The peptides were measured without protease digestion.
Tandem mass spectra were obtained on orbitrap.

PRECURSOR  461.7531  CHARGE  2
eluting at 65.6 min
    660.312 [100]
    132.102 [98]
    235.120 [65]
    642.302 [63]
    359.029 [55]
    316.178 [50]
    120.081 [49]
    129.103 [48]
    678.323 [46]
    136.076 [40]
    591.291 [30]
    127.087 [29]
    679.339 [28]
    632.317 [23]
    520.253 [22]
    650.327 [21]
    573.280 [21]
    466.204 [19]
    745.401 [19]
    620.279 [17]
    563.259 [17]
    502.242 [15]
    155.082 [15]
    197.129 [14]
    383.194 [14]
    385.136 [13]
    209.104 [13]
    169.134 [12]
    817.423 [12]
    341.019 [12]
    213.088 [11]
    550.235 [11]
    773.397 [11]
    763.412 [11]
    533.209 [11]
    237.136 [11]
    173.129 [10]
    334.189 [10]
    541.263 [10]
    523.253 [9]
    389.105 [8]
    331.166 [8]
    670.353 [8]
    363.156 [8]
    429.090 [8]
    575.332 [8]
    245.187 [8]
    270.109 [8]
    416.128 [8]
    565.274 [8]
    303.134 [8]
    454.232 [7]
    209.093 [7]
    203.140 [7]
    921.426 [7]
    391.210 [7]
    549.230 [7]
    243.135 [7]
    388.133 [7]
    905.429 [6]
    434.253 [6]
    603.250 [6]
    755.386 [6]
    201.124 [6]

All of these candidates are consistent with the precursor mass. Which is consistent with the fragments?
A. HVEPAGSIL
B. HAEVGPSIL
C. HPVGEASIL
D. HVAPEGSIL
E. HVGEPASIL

The peptide is HPVGEASIL (C). b and y ions that find a matching peak: 5 for A, 5 for B, 8 for C, 5 for D and 6 for E.

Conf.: firm
Identified fragments: 132.102 [y1], 235.120 [b2], 245.187 [y2], 316.178 [b3-H2O], 334.189 [b3], 383.194 [internal PVGE], 391.210 [b4], 454.232 [internal PVGEA], 502.242 [b5-H2O], 520.253 [b5], 541.263 [internal PVGEAS], 573.280 [b6-H2O], 591.291 [b6], 650.327 [a7], 660.312 [b7-H2O], 678.323 [b7], 773.397 [b8-H2O]